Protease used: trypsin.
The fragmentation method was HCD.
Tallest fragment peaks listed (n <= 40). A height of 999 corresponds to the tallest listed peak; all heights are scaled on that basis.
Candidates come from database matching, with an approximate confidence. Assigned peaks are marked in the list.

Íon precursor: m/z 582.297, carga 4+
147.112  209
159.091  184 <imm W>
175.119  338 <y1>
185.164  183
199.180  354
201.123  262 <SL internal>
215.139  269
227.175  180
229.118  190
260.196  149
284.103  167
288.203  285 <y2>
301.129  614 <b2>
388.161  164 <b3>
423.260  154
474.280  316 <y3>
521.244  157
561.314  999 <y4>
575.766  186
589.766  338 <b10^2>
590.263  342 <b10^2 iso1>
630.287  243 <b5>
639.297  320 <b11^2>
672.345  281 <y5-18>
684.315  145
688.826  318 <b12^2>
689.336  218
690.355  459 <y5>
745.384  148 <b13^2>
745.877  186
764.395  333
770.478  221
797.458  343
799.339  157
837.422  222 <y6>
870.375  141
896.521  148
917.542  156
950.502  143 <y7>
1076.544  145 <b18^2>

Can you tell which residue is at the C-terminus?
Arginine (R).

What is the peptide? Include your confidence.
YHSLEPQEGHVVLFESWLR, 99%

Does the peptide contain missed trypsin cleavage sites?
No site was missed.

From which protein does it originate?
Fe2OG dioxygenase domain-containing protein (B9G79_08990, A0A1Z3N892, Bdellovibrio bacteriovorus), residues 163 to 181.